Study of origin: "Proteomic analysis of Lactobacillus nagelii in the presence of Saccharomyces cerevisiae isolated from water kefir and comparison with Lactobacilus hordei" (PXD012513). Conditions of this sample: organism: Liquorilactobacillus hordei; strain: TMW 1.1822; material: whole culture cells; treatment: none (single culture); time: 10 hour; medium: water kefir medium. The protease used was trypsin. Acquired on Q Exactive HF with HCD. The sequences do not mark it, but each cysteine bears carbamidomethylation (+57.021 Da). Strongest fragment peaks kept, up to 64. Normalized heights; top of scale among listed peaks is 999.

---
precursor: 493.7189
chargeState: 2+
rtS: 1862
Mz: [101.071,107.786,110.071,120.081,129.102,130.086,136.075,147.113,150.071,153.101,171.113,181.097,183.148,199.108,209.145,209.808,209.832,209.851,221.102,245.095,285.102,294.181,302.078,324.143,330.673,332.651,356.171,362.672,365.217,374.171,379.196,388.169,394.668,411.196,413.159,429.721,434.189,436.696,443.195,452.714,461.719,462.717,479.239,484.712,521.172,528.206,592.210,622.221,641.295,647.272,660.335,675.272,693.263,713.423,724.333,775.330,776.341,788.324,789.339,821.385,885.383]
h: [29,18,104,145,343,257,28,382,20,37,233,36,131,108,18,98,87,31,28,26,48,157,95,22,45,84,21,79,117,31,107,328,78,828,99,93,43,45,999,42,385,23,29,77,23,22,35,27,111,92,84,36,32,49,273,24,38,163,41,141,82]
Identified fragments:
y1 147.113
y2 294.181
y3 365.217
y5 641.295
y6 788.324
y6++ 394.668
y7 885.383
y7++ 443.195
b2 199.108
b5 622.221
b6 693.263
y1-H2O 129.102
y1-NH3 130.086
y6-CH4SO 724.333
y6-CH4SO++ 362.672
y7-CH4SO 821.385
y7-CH4SO++ 411.196
y7-H2O++ 434.189
b2-H2O 181.097
a2 171.113
p-CH4SO++ 461.719
p-H2O++ 484.712
internal-PM[+15.9949] 245.095
internal-PM[+15.9949]M[+15.9949]E 521.172
internal-PM[+15.9949]M[+15.9949]EA 592.210
imm F 120.081
Sequence: TPM[+15.9949]M[+15.9949]EAFK
Est. probability: 99%
Mass error: -1.7 ppm
Share of listed intensity explained: 71%
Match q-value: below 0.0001
Protein: Cell division protein FtsZ (ftsZ, A0A3Q8C9U5)